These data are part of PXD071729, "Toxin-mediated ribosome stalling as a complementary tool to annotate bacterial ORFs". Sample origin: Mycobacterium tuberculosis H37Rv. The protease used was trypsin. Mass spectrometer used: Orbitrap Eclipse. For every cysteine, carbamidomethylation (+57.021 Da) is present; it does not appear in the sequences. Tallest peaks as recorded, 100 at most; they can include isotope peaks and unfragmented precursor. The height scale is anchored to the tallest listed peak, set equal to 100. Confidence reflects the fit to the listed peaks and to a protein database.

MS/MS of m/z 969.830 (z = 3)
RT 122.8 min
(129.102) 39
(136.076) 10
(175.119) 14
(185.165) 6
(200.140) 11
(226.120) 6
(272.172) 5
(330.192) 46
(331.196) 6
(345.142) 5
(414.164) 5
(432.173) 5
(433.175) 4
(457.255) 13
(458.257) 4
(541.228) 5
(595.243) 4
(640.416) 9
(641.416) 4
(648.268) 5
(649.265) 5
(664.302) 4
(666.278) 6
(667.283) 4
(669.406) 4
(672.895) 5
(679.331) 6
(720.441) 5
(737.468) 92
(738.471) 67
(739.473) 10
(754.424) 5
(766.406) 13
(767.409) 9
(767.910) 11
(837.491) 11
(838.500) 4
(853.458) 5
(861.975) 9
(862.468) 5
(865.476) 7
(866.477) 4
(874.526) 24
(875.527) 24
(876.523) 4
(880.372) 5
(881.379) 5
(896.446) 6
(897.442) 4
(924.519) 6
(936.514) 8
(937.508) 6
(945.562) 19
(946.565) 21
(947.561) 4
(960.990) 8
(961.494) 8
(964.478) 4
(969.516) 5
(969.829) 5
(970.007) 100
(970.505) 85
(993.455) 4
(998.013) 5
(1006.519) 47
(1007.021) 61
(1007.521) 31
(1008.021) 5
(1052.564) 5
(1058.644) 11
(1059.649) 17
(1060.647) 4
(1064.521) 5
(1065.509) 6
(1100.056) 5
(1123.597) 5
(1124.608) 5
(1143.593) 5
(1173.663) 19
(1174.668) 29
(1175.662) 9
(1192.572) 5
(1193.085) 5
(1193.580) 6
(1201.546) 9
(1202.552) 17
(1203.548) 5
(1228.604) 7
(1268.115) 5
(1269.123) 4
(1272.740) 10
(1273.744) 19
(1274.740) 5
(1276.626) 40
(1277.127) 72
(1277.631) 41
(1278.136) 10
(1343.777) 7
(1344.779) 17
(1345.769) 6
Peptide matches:
* VGAKPAGEADPYRDNGSVAQSPAPGGLGIR (probable)
Molecular formula: C124H199N39O42; Explained intensity: 32%; Bond coverage: 8 of 29; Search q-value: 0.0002; Taxon: Mycobacterium tuberculosis; Order not fixed by the main ion series: V1-K4, P5-A6, G7-D10, P11-A19, P22-A23, P24-I29
What each peak is:
- 129.102: a2
- 136.076: imm. Y
- 175.119: y1
- 200.140: a3
- 226.120: int(PAG)
- 541.228: int(PAGEAD)
- 669.406: y7
- 837.491: y9
- 838.500: y9 13C
- 896.446: b10
- 897.442: b10 13C
- 924.519: y10
- 969.829: prec^3+
- 998.013: y20-NH3^2+
- 1006.519: y20^2+
- 1007.021: y20^2+ 13C
- 1007.521: y20^2+ 13C2
- 1008.021: y20^2+ 13C3
- 1052.564: y11
- 1192.572: y24^2+
- 1268.115: y26-NH3^2+
- 1276.626: y26^2+
- 1277.127: y26^2+ 13C
- 1277.631: y26^2+ 13C2
- 1278.136: y26^2+ 13C3
Looks chimeric with: TDQSYAVDIAHPPAALLR [z=2] - b3 345.142, b4 432.173, y6 640.416, y7 737.468, y8 874.526, b8 880.372, y9 945.562, b9 993.455, y10 1058.644, b11 1201.546, y12 1272.740, y13 1343.777